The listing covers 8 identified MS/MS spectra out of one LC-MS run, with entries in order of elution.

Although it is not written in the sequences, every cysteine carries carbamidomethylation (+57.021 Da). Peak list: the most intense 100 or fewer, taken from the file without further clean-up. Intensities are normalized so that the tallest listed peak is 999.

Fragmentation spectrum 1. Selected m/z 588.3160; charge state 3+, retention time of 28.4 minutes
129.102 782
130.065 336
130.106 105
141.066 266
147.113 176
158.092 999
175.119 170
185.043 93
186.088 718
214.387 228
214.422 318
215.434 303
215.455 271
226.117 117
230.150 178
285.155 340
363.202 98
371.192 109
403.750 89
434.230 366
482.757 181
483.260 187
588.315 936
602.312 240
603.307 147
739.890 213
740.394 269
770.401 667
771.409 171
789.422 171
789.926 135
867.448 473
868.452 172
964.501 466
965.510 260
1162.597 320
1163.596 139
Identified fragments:
147.113	y1
602.312	y6
770.401	y8
867.448	y9
434.230	y9++
964.501	y10
482.757	y10++
1162.597	y12
739.890	y15++
789.422	y16++
186.088	b2
285.155	b3
129.102	y1-H2O
158.092	a2
588.315	precursor+++
230.150	internal TK
363.202	internal PPPA
130.106	y1-H2O isotope
483.260	y10++ isotope
740.394	y15++ isotope
771.409	y8 isotope
789.926	y16++ isotope
868.452	y9 isotope
965.510	y10 isotope
1163.596	y12 isotope
Interpretation: NAVSTKPTPPPAPEASAK
Match probability: 0.90
Intensity explained: 78%
Bonds covered: 8 of 17
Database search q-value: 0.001
Order not shown by the fragments: N1-A2, S4-K6, P7-T8, P11-A12, P13-A17

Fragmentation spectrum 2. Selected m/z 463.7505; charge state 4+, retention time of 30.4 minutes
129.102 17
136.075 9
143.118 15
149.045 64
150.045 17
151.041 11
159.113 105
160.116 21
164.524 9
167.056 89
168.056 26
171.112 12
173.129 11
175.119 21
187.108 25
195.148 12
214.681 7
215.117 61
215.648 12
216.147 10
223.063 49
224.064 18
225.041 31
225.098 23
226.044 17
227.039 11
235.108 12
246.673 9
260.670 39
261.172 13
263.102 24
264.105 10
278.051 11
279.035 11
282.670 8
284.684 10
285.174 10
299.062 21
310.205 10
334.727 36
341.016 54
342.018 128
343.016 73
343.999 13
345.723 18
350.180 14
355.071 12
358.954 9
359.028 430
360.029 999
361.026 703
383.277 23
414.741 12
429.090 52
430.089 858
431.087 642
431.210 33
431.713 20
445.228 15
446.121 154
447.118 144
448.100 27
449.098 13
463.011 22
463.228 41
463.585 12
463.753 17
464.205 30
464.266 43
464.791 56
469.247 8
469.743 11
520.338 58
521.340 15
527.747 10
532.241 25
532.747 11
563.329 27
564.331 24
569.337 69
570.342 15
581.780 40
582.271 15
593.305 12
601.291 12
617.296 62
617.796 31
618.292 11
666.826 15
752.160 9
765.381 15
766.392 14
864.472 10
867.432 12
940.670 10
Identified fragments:
175.119	y1
215.648	y3++
431.210	y7++
532.241	y9++
581.780	y10++
617.296	y11++
666.826	y12++
383.277	b3
520.338	b4
260.670	b4++
310.205	b5++
345.723	b6++
261.172	b4++ isotope
431.713	y7++ isotope
521.340	b4 isotope
532.747	y9++ isotope
617.796	y11++ isotope
Interpretation: RLLHVAVSDSNDDVRR
Match probability: 0.90
Intensity explained: 7%
Bonds covered: 8 of 15
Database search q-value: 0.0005
Order not shown by the fragments: R1-L3, S8-D9, S10-D13, V14-R15

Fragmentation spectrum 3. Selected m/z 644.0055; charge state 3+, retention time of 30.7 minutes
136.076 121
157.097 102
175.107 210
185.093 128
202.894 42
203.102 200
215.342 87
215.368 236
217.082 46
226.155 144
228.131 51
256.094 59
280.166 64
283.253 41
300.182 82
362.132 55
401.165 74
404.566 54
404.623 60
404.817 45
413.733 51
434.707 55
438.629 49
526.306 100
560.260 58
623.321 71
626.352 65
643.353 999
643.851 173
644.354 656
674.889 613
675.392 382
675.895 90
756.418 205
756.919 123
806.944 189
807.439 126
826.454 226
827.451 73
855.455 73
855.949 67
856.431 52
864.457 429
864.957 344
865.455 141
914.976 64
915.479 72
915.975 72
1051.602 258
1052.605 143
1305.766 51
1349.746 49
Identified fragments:
826.454	y7
413.733	y7++
1051.602	y9
526.306	y9++
674.889	y12++
756.418	y13++
806.944	y14++
864.457	y15++
914.976	y16++
203.102	b2
855.455	y15-H2O++
185.093	b2-H2O
401.165	b4-H2O
175.107	a2
217.082	internal TD
226.155	internal PK
136.076	imm Y
675.392	y12++ isotope
675.895	y12++ 2nd isotope
756.919	y13++ isotope
807.439	y14++ isotope
827.451	y7 isotope
855.949	y15-H2O++ isotope
864.957	y15++ isotope
865.455	y15++ 2nd isotope
915.479	y16++ isotope
915.975	y16++ 2nd isotope
1052.605	y9 isotope
Interpretation: TTDTYPSLPKPSNRPQK
Match probability: 0.99
Intensity explained: 59%
Bonds covered: 7 of 16
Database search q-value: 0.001
Order not shown by the fragments: P6-L8, P9-K10, P11-K17

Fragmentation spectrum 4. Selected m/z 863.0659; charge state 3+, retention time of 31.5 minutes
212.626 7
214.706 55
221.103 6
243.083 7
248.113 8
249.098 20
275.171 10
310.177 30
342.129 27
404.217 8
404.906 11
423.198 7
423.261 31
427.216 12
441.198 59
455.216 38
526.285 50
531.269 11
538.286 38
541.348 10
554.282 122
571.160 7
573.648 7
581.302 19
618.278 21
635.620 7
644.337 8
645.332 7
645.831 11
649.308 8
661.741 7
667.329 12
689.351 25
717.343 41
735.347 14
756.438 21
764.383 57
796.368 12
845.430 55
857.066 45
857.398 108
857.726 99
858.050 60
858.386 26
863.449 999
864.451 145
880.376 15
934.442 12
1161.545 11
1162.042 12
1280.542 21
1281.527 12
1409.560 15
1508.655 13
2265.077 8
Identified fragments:
275.171	y3
404.217	y4
880.376	y8
1280.542	y12
1508.655	y14
1161.545	y21++
248.113	b2-H2O
249.098	b2-NH3
934.442	b8-NH3
581.302	b10-NH3++
645.332	b11-H2O++
645.831	b11-NH3++
796.368	b14-NH3++
857.066	precursor-H2O+++
857.398	precursor-NH3+++
857.726	precursor-NH3+++ isotope
1162.042	y21++ isotope
Interpretation: QHEAEKEVKVEGEDVEMTDEGAK
Match probability: 0.90
Intensity explained: 17%
Bonds covered: 6 of 22
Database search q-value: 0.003
Order not shown by the fragments: Q1-H2, E3-K9, V10-E11, G12-V15, E16-D19, G21-K23

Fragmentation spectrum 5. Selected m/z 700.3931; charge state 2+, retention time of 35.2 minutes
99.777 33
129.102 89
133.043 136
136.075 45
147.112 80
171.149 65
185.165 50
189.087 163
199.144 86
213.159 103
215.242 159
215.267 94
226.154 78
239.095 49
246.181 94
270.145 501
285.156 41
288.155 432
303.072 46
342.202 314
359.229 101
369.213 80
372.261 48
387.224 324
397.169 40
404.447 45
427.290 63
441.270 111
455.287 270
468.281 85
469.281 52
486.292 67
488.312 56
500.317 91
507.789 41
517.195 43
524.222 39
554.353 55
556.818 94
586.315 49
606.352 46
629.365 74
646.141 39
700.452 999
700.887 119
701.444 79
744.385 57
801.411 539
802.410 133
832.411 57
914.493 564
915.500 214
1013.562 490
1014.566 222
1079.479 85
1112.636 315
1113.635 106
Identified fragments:
147.112	y1
372.261	y3
500.317	y5
629.365	y6
744.385	y7
801.411	y8
914.493	y9
1013.562	y10
1112.636	y11
556.818	y11++
606.352	y12++
189.087	b2
288.155	b3
387.224	b4
486.292	b5
129.102	y1-H2O
270.145	b3-H2O
369.213	b4-H2O
468.281	b5-H2O
359.229	a4
171.149	internal VV-CO
185.165	internal VL-CO
199.144	internal VV
213.159	internal VL
226.154	internal PK
469.281	b5-H2O isotope
802.410	y8 isotope
915.500	y9 isotope
1014.566	y10 isotope
1113.635	y11 isotope
Interpretation: TSVVVLGDEAGPKK
Match probability: 0.99
Intensity explained: 63%
Bonds covered: 10 of 13
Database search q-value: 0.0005
Order not shown by the fragments: T1-S2, A10-G11, P12-K13

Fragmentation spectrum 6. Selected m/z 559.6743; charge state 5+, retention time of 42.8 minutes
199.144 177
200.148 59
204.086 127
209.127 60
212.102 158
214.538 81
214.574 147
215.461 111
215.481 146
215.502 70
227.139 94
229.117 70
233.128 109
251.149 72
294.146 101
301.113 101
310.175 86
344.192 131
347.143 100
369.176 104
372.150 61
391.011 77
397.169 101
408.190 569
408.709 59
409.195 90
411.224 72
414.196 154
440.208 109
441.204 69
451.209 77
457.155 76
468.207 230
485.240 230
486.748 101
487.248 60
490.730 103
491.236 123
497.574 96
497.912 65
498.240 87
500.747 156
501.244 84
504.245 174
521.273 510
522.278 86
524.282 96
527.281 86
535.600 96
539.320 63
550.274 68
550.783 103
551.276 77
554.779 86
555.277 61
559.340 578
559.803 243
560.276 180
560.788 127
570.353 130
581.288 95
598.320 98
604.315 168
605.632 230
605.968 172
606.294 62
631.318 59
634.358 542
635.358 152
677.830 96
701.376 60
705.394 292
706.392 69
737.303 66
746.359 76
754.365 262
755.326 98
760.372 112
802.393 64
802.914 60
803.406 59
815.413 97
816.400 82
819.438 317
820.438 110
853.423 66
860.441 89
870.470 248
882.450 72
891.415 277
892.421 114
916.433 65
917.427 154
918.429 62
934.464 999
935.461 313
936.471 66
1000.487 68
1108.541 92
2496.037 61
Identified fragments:
310.175	y2
411.224	y3
754.365	y6
490.730	y8++
451.209	b7++
1000.487	b8
500.747	b8++
497.574	b12+++
802.393	b13++
605.632	b15+++
369.176	b3-NH3
491.236	y8++ isotope
497.912	b12+++ isotope
501.244	b8++ isotope
605.968	b15+++ isotope
Interpretation: KEQQHSYVPQQHLPNPEDDITYK
Match probability: 0.90
Intensity explained: 13%
Bonds covered: 8 of 22
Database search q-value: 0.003
Order not shown by the fragments: K1-Y7, P9-H12, P14-N15, P16-E17, D18-I20, Y22-K23

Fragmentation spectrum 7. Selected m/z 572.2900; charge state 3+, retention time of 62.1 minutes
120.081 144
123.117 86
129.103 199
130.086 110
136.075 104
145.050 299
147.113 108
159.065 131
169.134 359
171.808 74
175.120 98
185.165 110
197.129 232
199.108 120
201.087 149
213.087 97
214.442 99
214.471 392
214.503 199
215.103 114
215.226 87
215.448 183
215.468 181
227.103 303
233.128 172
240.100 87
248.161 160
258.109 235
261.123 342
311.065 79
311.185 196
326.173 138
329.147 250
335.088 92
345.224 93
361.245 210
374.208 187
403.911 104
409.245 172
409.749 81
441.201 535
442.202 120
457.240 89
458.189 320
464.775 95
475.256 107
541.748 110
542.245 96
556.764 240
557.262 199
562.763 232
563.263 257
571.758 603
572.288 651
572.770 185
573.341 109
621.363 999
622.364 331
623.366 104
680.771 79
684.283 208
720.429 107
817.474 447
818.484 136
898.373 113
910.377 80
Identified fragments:
147.113	y1
248.161	y2
361.245	y3
621.363	y5
311.185	y5++
720.429	y6
817.474	y7
409.245	y7++
201.087	b2
329.147	b3
458.189	b4
684.283	b6
898.373	b8
129.103	y1-H2O
130.086	y1-NH3
572.288	precursor+++
326.173	internal PEV
374.208	internal PYI
441.201	internal PEVD
475.256	internal PYIT
136.075	imm Y
409.749	y7++ isotope
442.202	internal PEVD isotope
622.364	y5 isotope
623.366	y5 2nd isotope
818.484	y7 isotope
Interpretation: AEQEPEVDPVPYITK
Match probability: 0.99
Intensity explained: 48%
Bonds covered: 10 of 14
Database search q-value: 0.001
Order not shown by the fragments: A1-E2, P5-E6, V7-D8, P11-Y12

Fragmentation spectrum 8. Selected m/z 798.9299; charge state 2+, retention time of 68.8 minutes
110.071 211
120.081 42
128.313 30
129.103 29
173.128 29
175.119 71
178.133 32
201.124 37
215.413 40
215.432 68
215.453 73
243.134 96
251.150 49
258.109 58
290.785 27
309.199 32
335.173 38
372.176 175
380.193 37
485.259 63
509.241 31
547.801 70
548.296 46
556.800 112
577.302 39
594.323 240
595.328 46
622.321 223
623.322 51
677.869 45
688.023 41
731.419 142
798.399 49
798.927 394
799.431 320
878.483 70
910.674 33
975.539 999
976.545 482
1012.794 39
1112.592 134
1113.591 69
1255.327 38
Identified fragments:
175.119	y1
731.419	y6
878.483	y7
975.539	y8
1112.592	y9
556.800	y9++
677.869	y11++
243.134	b2
372.176	b3
485.259	b4
622.321	b5
594.323	a5
798.927	precursor++
251.150	internal LH
380.193	internal ELH
110.071	imm H
120.081	imm F
595.328	a5 isotope
623.322	b5 isotope
799.431	precursor++ isotope
976.545	y8 isotope
1113.591	y9 isotope
Interpretation: IEELHPFPFAQLR
Match probability: 0.99
Intensity explained: 82%
Bonds covered: 7 of 12
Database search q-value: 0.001
Order not shown by the fragments: I1-E2, P8-L12

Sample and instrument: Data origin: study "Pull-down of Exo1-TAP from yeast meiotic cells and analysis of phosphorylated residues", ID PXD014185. Taxon: Saccharomyces cerevisiae. Study of how the Cdc5 kinase phosphorylates the nuclease Exo1 during meiotic recombination in budding yeast. TAP-tagged Exo1 was pulled down from synchronous ndt80-deleted meiotic cells after induction of CDC5, and the gel band was analysed to map phosphorylated residues. The sample: strain: VBD2070; material: meiotic cells; genotype: ndt80 deletion, Exo1-TAP, inducible CDC5; treatment: CDC5 induction; time: 8 h 15 min in meiosis (1 h 15 min after CDC5 induction); medium: sporulation medium; extract: Exo1-TAP pull-down, excised gel band. Protease for the digest: trypsin. The fragmentation method was HCD, and the measurements were made on Q Exactive HF-X.